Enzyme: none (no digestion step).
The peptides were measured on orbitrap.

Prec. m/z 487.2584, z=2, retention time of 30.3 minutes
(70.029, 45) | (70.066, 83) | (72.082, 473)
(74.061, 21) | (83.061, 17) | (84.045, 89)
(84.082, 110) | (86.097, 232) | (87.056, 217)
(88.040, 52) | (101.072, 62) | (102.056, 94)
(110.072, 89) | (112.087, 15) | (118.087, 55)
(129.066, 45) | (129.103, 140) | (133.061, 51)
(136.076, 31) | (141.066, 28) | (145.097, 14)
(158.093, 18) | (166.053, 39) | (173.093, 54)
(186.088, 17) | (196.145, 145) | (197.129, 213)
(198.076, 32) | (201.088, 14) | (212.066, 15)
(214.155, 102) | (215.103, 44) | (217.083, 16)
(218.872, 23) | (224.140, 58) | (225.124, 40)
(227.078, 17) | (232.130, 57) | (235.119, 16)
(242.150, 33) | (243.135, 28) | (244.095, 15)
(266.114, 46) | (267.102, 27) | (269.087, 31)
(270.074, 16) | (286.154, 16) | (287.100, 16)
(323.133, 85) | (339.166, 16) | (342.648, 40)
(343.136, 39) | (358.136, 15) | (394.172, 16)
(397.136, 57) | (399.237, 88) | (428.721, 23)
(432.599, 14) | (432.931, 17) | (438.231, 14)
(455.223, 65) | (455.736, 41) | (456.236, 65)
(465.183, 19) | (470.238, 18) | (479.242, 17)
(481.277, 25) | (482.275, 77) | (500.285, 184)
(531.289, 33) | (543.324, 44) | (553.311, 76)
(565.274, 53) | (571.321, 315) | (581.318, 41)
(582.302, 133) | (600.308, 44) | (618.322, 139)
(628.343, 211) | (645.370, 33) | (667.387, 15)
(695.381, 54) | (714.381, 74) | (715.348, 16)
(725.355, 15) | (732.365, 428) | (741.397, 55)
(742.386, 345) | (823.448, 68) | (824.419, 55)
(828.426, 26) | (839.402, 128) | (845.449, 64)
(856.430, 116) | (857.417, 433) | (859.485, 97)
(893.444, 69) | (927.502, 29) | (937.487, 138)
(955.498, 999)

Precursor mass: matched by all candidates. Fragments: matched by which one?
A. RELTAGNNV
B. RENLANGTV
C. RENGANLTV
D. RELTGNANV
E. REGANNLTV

A
b and y ions matched: 10 for A, 4 for B, 4 for C, 8 for D and 4 for E.

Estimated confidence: very strong, 99%
Marked peaks:
118.087 y1
232.130 y2
286.154 b2
399.237 b3
500.285 b4
571.321 b5
628.343 b6
742.386 b7
856.430 b8
428.721 b8^2
215.103 y2-17
482.275 b4-18
553.311 b5-18
725.355 b7-17
839.402 b8-17
543.324 a5
72.082 Imm-V
74.061 Imm-T
84.045 Imm-E-18
86.097 Imm-L/I
87.056 Imm-N
102.056 Imm-E
112.087 Imm-R-17